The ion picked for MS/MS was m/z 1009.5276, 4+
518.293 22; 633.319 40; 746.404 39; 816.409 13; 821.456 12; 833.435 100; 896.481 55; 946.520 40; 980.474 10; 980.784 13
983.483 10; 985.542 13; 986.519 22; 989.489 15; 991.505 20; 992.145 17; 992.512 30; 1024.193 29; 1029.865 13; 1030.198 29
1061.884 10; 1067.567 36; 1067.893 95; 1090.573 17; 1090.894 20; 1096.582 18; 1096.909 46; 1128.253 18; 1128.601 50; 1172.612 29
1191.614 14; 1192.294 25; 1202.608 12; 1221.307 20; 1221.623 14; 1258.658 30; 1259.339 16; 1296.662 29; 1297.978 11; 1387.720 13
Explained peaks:
m/z 518.29: y5
m/z 633.32: y6
m/z 746.40: y7
m/z 816.41: y8-NH3
m/z 833.44: y8
m/z 896.48: b17++
m/z 946.52: y9
m/z 1029.87: b29+++
m/z 1030.20: b29+++ M+1
m/z 1067.57: b30+++
m/z 1067.89: b30+++ M+1
m/z 1096.58: b31+++
m/z 1096.91: b31+++ M+1
m/z 1172.61: b33+++
m/z 1191.61: b34+++
m/z 1258.66: b24++
Putative peptide: KAIENVEGPIRDAVEGLPAEDQALIDETLISLDGSLNK picked at isotope +2 (prob. 55%); or other (prob. 45%)
Neutral mass: 4034.081 Da (M+2 peak)

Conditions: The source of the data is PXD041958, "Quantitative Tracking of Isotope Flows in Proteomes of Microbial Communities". Sample conditions: organism: acid mine drainage microbial community; material: biofilm; time: time point 0; setting: laboratory bioreactor, 40 °C, aerobic. Peptides were generated by digestion with trypsin. Instrument: LTQ Orbitrap Velos, CID.